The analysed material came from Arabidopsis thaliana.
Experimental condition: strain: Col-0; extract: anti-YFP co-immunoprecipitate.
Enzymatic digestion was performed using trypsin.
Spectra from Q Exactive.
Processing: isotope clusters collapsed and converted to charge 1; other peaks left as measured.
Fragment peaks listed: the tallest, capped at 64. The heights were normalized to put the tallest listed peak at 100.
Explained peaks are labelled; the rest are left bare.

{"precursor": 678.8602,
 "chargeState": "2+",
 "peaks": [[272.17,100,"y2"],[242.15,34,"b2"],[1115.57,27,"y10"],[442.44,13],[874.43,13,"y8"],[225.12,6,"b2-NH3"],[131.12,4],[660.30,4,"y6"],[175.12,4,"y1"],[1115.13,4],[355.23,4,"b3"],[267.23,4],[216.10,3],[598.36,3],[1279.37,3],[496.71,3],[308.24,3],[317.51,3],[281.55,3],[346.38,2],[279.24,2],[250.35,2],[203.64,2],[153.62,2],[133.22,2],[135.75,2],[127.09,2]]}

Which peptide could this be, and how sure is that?
IQIQTLGDTDPR 99%

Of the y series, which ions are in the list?
y1, y2, y6, y8 and y10.

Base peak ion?
m/z 272.17, ion y2, the last 2 residues (PR), charge 1+.